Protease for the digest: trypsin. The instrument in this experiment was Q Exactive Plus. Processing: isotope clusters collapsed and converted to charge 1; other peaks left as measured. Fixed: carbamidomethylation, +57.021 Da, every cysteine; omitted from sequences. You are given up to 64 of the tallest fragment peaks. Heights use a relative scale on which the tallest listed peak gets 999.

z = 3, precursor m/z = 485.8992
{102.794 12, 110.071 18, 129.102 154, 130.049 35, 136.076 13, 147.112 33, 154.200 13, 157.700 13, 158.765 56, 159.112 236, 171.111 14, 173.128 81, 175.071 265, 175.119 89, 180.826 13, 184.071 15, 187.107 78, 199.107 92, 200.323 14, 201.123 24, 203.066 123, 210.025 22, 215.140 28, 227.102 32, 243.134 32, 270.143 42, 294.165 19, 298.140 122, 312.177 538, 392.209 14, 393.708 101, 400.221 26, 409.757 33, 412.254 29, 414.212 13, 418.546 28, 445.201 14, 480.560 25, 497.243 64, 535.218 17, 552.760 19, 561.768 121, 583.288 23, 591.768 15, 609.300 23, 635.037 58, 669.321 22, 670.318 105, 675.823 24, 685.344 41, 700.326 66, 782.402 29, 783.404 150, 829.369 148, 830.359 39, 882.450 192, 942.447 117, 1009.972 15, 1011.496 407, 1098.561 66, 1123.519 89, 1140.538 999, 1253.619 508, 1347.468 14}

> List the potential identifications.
{"DSLEEGELRDHR": "almost certain"}

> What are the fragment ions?
175.119 (y1); 312.177 (y2); 882.450 (y7); 1011.496 (y8); 1140.538 (y9); 1253.619 (y10); 418.546 (y10^3); 203.066 (b2); 294.165 (y2-18); 497.243 (y8-18^2); 1123.519 (y9-17); 561.768 (y9-18^2); 298.140 (b3-18); 175.071 (a2); 173.128 (internal-SL-28); 201.123 (internal-SL); 215.140 (internal-LE-28); 243.134 (internal-LE); 110.071 (H immonium)